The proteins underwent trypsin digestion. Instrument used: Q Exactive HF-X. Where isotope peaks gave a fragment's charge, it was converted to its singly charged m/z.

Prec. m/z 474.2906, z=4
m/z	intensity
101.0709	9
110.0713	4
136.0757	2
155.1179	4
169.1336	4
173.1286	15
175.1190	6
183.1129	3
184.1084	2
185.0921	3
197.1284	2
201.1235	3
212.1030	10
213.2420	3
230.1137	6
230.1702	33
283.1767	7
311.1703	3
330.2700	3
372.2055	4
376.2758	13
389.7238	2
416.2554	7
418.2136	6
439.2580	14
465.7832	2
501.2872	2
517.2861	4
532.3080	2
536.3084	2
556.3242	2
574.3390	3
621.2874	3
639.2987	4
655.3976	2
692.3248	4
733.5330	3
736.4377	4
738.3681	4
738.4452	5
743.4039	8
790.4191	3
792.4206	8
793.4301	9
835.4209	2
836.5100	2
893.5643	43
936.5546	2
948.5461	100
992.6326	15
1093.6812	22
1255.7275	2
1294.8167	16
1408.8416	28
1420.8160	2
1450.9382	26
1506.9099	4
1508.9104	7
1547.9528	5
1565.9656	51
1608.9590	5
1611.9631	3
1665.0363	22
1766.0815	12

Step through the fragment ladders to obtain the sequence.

A neutral mass of 1893.133 Da follows from the precursor at m/z 474.2906 with charge 4+.

y series, C-terminal end first, starting from the mass of water plus a proton (19.018):
y1 376.2758: +357.2580 = K(+229.16)
y2 733.5330: +357.2572 = K(+229.16)
y3 893.5643: +160.0313 = C(+57.02)
y4 992.6326: +99.0683 = V
y5 1093.6812: +101.0486 = T
y6 1450.9382: +357.2570 = K(+229.16)
y7 1565.9656: +115.0274 = D
y8 1665.0363: +99.0707 = V
y9 1766.0815: +101.0452 = T
The last y ion falls 128.06 short of MH+, which corresponds to a gap consistent with Q, or A + G

That gives [gap 128.06]TVDK(tmt)TVC(cam)K(tmt)K(tmt); these steps do not settle the rest.

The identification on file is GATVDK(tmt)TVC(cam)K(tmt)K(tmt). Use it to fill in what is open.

128.06: GA, 128.059 by calculation
Total: 1893.133 Da calculated, 1893.133 Da from the precursor.

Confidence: 99%
Annotation:
* 101.0709 = a2
* 212.1030 = b3-H2O
* 230.1137 = b3
* 230.1702 = whole tag
* 311.1703 = b4-H2O
* 376.2758 = y1
* 574.3390 = internal-DK(tmt)T
* 733.5330 = y2
* 893.5643 = y3
* 992.6326 = y4
* 1093.6812 = y5
* 1450.9382 = y6
* 1547.9528 = y7-H2O
* 1565.9656 = y7
* 1665.0363 = y8
* 1766.0815 = y9